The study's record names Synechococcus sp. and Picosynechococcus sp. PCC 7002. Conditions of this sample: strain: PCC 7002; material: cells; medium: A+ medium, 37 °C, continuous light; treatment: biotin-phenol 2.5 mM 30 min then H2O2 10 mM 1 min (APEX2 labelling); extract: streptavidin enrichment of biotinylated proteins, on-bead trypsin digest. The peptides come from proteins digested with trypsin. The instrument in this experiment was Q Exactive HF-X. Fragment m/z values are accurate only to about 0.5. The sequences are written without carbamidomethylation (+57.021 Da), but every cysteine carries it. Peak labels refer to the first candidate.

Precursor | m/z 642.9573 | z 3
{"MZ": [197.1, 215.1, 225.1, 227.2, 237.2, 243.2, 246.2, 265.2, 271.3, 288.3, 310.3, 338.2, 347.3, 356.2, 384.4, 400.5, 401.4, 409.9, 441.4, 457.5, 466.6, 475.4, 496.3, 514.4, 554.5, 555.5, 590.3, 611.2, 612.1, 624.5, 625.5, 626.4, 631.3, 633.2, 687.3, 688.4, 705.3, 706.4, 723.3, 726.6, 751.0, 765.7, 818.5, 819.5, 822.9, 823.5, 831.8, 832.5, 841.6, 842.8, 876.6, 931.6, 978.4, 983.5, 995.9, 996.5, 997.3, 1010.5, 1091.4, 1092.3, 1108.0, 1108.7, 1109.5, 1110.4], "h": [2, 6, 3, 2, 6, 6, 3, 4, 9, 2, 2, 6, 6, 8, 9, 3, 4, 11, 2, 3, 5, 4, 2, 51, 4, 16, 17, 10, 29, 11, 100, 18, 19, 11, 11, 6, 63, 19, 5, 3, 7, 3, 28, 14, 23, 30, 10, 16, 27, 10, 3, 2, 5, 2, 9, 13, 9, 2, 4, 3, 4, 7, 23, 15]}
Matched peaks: 705.3: y6, 612.1: b11++, 818.5: y7, 841.6: b15++, 1109.5: b10, 822.9: y15-H2O++, 706.4: y6 isotope, 590.3: y5, 555.5: b10++, 1110.4: b10 isotope, 819.5: y7 isotope, 996.5: b9, 687.3: y6-H2O, 409.9: y7++, 831.8: y15++, 997.3: b9 isotope, 237.2: a2, 347.3: y3, 978.4: b9-H2O, 723.3: b6, 265.2: b2, 475.4: y4, 246.2: y2, 931.6: y8
Peptide call: TYDDLDGSEILDDQTAR
Probability: 0.99
Alternatives: none
Mods: none | Elemental formula: C79H123N21O35 | Calculated mass: 1925.8490 Da | Precursor mass error: +0.5 ppm | Explained intensity: 47% | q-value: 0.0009 | Neutral mass: 1925.850 Da | Order taken from the database: T1-Y2, D3-D6, G7-E9, A16-R17